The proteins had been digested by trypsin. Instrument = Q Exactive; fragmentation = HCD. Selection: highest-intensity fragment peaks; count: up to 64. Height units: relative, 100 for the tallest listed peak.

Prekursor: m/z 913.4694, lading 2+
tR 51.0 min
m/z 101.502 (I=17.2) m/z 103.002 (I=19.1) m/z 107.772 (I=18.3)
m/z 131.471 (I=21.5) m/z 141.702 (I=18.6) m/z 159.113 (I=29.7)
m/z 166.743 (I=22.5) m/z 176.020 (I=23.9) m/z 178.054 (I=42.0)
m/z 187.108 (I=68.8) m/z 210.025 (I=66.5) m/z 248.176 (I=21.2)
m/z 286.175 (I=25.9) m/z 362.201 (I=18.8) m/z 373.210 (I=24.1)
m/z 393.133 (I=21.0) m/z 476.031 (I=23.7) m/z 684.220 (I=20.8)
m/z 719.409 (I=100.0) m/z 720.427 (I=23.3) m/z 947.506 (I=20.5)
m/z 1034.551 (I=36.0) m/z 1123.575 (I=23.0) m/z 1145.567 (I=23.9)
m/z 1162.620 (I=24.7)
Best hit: SVVSYQQSDLPLFSQK
Confidence: confident
Modified residues: none
Elemental formula: C82H128N20O27
Precursor error: -0.8 ppm
Bonds covered: 8 of 15
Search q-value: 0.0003
Measured neutral mass: 1824.924 Da
Order not fixed by the main ion series: S1-V2, Y5-Q6, D9-L10, P11-F13, S14-K16
Assignments: 362.201 y3 +SQK, 719.409 y6 +PLF, 947.506 y8 +DL, 1034.551 y9 +S, 1162.620 y10 +Q, 187.108 b2 +SV, 286.175 b3 +V, 373.210 b4 +S, 1145.567 y10-NH3, 159.113 a2